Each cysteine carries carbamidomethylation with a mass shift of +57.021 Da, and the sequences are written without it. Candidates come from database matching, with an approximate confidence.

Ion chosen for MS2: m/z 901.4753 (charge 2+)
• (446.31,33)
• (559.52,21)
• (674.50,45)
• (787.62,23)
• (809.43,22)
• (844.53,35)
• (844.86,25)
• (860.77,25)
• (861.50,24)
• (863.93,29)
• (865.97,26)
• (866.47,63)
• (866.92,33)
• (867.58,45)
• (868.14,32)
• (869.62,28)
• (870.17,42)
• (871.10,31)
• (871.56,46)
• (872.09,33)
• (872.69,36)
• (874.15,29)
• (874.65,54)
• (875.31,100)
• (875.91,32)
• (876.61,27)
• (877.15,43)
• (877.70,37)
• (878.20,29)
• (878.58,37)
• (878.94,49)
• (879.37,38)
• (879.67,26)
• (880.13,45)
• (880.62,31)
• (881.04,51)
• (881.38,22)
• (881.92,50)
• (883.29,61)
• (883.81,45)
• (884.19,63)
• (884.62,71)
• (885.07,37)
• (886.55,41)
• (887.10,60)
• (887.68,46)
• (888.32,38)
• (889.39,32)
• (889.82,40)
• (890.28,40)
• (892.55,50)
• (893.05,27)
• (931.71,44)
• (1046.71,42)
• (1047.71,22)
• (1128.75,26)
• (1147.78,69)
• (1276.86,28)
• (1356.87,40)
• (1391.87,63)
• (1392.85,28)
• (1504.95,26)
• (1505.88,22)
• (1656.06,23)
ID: LALLDETDSGLDIDALK
How sure: 50%
Also possible: LAILDETDSGLDIDALK 50%
These differ only by I and L, which have the same mass.
Precursor neutral mass: 1800.936 Da
Labelled peaks (top candidate): y(4) at 446.31 | y(5) at 559.52 | y(6) at 674.50 | y(7) at 787.62 | y(15)^2+ at 809.43 | y(8) at 844.53 | b(8) at 871.56 | prec-H2O^2+ at 892.55 | y(9) at 931.71 | y(10) at 1046.71 | y(10) M+1 at 1047.71 | b(11) at 1128.75 | y(11) at 1147.78 | y(12) at 1276.86 | b(13) at 1356.87 | y(13) at 1391.87 | y(13) M+1 at 1392.85 | y(14) at 1504.95 | y(14) M+1 at 1505.88 | b(16) at 1656.06

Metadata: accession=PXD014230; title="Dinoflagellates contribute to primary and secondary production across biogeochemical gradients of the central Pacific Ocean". Sample details: organism: marine plankton community; material: particulate biomass on filter; setting: 200 m depth; station: 5. Digestion enzyme: trypsin. Spectra were acquired on Orbitrap Fusion. Fragment masses are of low resolution, good to about 0.5 m/z.